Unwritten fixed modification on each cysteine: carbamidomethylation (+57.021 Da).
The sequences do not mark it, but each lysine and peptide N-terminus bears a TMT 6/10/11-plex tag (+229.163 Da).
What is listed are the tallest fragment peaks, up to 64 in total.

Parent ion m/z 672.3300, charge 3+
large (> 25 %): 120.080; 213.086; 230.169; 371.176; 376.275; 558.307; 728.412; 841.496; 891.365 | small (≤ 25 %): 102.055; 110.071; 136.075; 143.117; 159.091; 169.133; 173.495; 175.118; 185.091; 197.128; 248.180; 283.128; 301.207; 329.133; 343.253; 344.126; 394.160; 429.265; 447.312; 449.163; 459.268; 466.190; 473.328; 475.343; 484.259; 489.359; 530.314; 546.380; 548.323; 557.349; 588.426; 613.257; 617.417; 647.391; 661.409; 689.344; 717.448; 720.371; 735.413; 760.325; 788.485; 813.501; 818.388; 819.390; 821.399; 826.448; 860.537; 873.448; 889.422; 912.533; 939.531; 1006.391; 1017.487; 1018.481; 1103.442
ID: AQELGLAPDMFFCMR
Chance of being right: 99%
Lower-ranked matches: nothing close
Mods: only the fixed ones | Precursor mass error: +0.2 ppm | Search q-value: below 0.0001 | Taxon: Sus scrofa | Measured neutral mass: 2013.968 Da
Peak annotations:
* 102.055 = Imm-E
* 120.080 = Imm-F
* 175.118 = y1
* 185.091 = int(PD-CO)
* 213.086 = int(PD)
* 230.169 = tag ion
* 301.207 = b1
* 344.126 = int(PDM)
* 429.265 = b2
* 449.163 = y3-NH3
* 466.190 = y3
* 530.314 = a3
* 558.307 = b3
* 613.257 = y4
* 728.412 = b5
* 760.325 = y5
* 813.501 = a6
* 841.496 = b6
* 891.365 = y6
* 912.533 = b7
* 1006.391 = y7
* 1103.442 = y8

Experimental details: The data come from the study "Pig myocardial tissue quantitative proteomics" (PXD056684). The material is from Sus scrofa domesticus. Recorded for this sample: strain: Large White; material: myocardial tissue. Peptides were produced with trypsin as the protease. These are HCD spectra acquired on Orbitrap Fusion.